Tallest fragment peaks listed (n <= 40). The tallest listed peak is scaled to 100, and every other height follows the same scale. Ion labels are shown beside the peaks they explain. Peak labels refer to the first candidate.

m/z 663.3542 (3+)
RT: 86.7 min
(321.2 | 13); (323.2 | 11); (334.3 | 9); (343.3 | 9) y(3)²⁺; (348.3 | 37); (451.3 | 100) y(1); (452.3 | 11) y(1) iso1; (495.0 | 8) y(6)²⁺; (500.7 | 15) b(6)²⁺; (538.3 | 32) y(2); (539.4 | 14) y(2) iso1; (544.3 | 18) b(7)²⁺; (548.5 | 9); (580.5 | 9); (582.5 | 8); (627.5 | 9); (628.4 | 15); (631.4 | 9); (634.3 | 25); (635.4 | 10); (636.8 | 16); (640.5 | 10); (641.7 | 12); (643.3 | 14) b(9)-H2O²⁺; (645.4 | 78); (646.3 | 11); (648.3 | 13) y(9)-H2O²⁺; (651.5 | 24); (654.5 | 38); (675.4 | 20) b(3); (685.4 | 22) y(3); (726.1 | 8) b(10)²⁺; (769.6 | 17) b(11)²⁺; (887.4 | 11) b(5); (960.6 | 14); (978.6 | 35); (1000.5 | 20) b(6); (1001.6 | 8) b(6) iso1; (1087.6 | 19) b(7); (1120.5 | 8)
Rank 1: (+304.21)-LEQPDLSSEM(+15.99)SK(+304.21) [0.99]
Modifications: a TMTpro tag on the N-terminus, oxidation on M10 and a TMTpro tag on K12; Formula: C72[13C]14H144N16[15N]4O30S; Bonds covered: 7 of 11; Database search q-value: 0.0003; From protein: General transcription factor 3C polypeptide 2 (GTF3C2, Q8WUA4); Protein positions: 79-90; Organism: Homo sapiens; Order not shown by the fragments: L1-Q3, P4-D5, S8-E9

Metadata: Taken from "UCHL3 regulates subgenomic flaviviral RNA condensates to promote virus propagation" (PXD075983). The sample was obtained from Homo sapiens. Experimental condition: strain: HEK293; material: streptavidin pulldown of cell lysate; extract: biotinylated proteins (BASU proximity labelling, streptavidin enrichment); mixed conditions: ZIKV sfRNA-BoxB or control RNA motif, Zika virus or mock infection. The enzyme used for digestion was trypsin. The fragmentation method was CID, and the measurements were made on Q Exactive HF. Fragment masses are of low resolution, good to about 0.5 m/z.